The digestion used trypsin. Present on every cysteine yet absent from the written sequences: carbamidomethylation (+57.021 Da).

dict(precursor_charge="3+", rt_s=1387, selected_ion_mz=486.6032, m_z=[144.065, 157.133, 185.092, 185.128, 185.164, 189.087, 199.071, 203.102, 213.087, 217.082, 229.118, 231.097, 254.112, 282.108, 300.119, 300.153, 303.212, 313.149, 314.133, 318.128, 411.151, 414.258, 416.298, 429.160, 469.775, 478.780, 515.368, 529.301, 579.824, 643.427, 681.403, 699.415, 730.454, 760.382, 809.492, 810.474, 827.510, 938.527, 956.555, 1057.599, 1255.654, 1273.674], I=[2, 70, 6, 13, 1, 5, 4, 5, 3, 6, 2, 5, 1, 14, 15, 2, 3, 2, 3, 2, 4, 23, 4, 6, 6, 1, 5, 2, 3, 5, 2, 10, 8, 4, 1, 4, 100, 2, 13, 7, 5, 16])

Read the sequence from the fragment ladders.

With m/z 486.6032 and charge 3+, the precursor has a neutral mass of 1456.788 Da.

y series, C-terminal residue first, counted from water plus a proton (19.018):
y2 303.212: +284.194 = tentatively K + R, order unknown
y3 416.298: +113.086 = L/I
y4 515.368: +99.070 = V
y5 643.427: +128.059 = Q
y6 730.454: +87.027 = S
y7 827.510: +97.056 = P
y8 956.555: +129.045 = E
y9 1057.599: +101.044 = T
y11 1273.674: +216.075 = tentatively D + T, or E + S, order unknown
Whole peptide (MH+) minus the last y ion: 184.12 = tentatively A + L/I, order unknown

The b ladder begins at 1.007 (a proton) and is read from the N-terminus:
b2 185.128: +184.121 = tentatively A + L/I, order unknown
b3 300.153: +115.025 = D

Across the two ladders, b 300.153 to the complement of y 1057.599: 101.05 = T

Sequence with mass gaps: [184.121]DTTEPSQVL[284.194]. Any L could be I.

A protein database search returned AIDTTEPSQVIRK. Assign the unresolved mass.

184.121: AI, 184.121 by calculation
284.194: RK, 284.196 by calculation
Whole peptide: calculated 1456.789 Da, measured 1456.788.

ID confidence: 99%
Peak identities: a2 at 157.133; int PS at 185.092; b2 at 185.128; int DT-CO at 189.087; int DT-H2O at 199.071; int TT at 203.102; int TE-H2O at 213.087; int DT at 217.082; int ID at 229.118; int TE at 231.097; int DTT-H2O at 300.119; b3 at 300.153; y2 at 303.212; int PSQ at 313.149; int EPS at 314.133; int DTT at 318.128; y7++ at 414.258; y3 at 416.298; y8-H2O++ at 469.775; y8++ at 478.780; y4 at 515.368; y9++ at 529.301; y10++ at 579.824; y5 at 643.427; int PSQVIR at 681.403; y6 at 730.454; y7-H2O at 809.492; y7-NH3 at 810.474; y7 at 827.510; y8-H2O at 938.527; y8 at 956.555; y9 at 1057.599; y11-H2O at 1255.654; y11 at 1273.674